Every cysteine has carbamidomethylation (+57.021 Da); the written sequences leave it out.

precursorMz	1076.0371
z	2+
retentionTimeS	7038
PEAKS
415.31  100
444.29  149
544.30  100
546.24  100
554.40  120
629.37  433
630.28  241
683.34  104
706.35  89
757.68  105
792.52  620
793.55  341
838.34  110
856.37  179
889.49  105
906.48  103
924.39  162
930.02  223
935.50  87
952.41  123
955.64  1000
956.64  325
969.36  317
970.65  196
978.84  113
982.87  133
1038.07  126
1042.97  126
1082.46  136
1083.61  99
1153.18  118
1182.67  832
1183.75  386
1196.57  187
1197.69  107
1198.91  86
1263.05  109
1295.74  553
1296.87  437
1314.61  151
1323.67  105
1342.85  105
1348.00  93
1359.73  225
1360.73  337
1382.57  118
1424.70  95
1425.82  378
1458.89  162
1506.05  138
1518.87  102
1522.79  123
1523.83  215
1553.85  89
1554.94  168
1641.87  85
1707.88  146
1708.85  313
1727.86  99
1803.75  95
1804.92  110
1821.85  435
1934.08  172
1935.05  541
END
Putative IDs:
- FEFSSEELLNYYGQLLAK (99%)
Chemical formula: C101H147N21O31
Theoretical neutral mass: 2150.0572 Da
Matched intensity: 56%
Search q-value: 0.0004
Protein match: Enolase (eno, Q601S2)
Protein positions: 283-300
Measured neutral mass: 2150.060 Da
Explained peaks:
444.29  y4
629.37  y6
792.52  y7
955.64  y8
1182.67  y10
1295.74  y11
1424.70  y12
1553.85  y13
1727.86  y15
856.37  b7
969.36  b8
1082.46  b9
1196.57  b10
1359.73  b11
1522.79  b12
1707.88  b14
1934.08  b16
554.40  y5-H2O
838.34  b7-H2O
952.41  b8-NH3
1803.75  b15-NH3
793.55  y7 isotope
956.64  y8 isotope
1083.61  b9 isotope
1183.75  y10 isotope
1197.69  b10 isotope
1296.87  y11 isotope
1804.92  b15-NH3 isotope

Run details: Species listed for the study: Mesomycoplasma hyopneumoniae 232 and Mycoplasma feriruminatoris. Whole-proteome label-free shotgun comparison of a slow-growing mycoplasma (M. hyopneumoniae) and a fast-growing one (M. feriruminatoris) to study proteome features linked to growth rate. Cells of each species were grown in their own medium, lysed with urea or SDS buffer, with two biological replicates per condition and species. Experimental condition: strain: 232; material: cells; medium: Hayflick medium without glucose with 0.5% sodium pyruvate; time: 48 h growth. The proteins had been digested by trypsin. Spectra from LTQ Orbitrap Velos, fragmentation method CID. Low-resolution MS/MS; allow 0.5 m/z on fragment masses.